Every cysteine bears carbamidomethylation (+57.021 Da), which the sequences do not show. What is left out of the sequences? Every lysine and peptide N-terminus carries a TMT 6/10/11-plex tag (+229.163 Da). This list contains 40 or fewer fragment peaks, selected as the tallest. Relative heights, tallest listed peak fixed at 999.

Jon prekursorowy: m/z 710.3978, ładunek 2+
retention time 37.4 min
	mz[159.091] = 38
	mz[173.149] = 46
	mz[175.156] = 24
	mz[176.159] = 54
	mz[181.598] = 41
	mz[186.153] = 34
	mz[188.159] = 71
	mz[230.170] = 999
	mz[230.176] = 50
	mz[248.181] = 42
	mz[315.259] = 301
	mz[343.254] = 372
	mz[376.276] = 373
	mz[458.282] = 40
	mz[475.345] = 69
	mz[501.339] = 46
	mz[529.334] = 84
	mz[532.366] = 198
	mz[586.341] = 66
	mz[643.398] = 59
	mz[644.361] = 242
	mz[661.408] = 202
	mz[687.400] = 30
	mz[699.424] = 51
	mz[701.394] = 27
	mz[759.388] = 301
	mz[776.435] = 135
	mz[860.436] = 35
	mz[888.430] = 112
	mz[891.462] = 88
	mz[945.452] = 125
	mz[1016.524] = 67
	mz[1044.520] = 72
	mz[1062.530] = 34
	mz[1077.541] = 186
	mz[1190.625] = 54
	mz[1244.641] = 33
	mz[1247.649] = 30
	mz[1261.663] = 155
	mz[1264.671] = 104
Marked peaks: {"376.276": "y1+", "475.345": "y2+", "532.366": "y3+", "661.408": "y4+", "776.435": "y5+", "891.462": "y6+", "1077.541": "y7+", "343.254": "b1+", "529.334": "b2+", "644.361": "b3+", "759.388": "b4+", "888.430": "b5+", "945.452": "b6+", "1044.520": "b7+", "643.398": "y4-H2O+", "315.259": "a1+", "501.339": "a2+", "860.436": "a5+", "1016.524": "a7+", "701.394": "p-H2O++", "159.091": "imm W", "230.170": "cleaved tag"}
Peptide: LWDDEGVK (near certain)
Modified residues: only the fixed ones
Elemental formula: C59[13C]8H104N12[15N]2O19
Theoretical neutral mass: 1418.7811 Da
Matched intensity: 81%
Cleavages seen: 7 of 7
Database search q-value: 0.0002
Neutral mass: 1418.781 Da

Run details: Source species: Rattus norvegicus. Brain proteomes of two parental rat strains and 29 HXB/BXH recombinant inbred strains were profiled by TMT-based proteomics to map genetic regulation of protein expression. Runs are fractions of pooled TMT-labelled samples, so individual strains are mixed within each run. The sample: material: whole brain. Proteolysis was carried out with trypsin. Fragment spectra were generated by HCD and measured on Orbitrap Fusion.